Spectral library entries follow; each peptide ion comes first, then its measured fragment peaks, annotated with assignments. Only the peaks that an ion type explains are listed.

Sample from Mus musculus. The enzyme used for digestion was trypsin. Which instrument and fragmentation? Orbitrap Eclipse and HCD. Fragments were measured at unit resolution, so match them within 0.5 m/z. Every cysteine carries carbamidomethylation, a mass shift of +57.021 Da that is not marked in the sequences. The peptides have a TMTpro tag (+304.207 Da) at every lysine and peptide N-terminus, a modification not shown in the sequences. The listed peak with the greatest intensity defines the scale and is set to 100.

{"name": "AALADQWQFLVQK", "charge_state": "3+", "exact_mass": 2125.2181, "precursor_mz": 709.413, "ms2": [[373.88,11,"b5++"],[376.44,10,"b1"],[447.46,22,"b2"],[451.49,67,"y1"],[452.42,13,"y1 13C"],[530.93,37,"b7++"],[560.55,29,"b3"],[579.57,81,"y2"],[580.58,15,"y2 13C"],[631.67,53,"b4"],[678.49,67,"y3"],[746.68,47,"b5"],[791.81,31,"y4"],[792.61,7,"y4 13C"],[856.62,6,"b6-H2O"],[874.69,100,"b6"],[921.80,6,"y5-NH3"],[938.76,10,"y5"],[939.85,7,"y5 13C"],[1060.89,13,"b7"],[1188.97,6,"b8"]]}
Confidence in the match: 99%

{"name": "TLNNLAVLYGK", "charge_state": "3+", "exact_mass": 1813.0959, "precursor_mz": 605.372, "ms2": [[336.35,3,"y3++"],[374.43,71,"b4++"],[406.39,16,"b1"],[431.07,97,"b5++"],[451.40,26,"y1"],[452.35,5,"y1 13C"],[466.58,61,"b6++"],[508.48,91,"y2"],[509.64,19,"y2 13C"],[516.09,6,"b7++"],[519.39,13,"b2"],[520.23,3,"b2 13C"],[633.59,30,"b3"],[634.66,7,"b3 13C"],[671.75,97,"y3"],[747.64,100,"b4"],[748.68,29,"b4 13C"],[784.71,28,"y4"],[785.73,13,"y4 13C"],[860.59,14,"b5"],[861.61,7,"b5 13C"],[883.76,11,"y5"],[884.78,8,"y5 13C"],[931.71,33,"b6"],[932.86,24,"b6 13C"],[954.71,5,"y6"],[1030.80,16,"b7"],[1031.79,9,"b7 13C"],[1143.95,3,"b8"],[1144.96,2,"b8 13C"]]}
Confidence in the match: 99%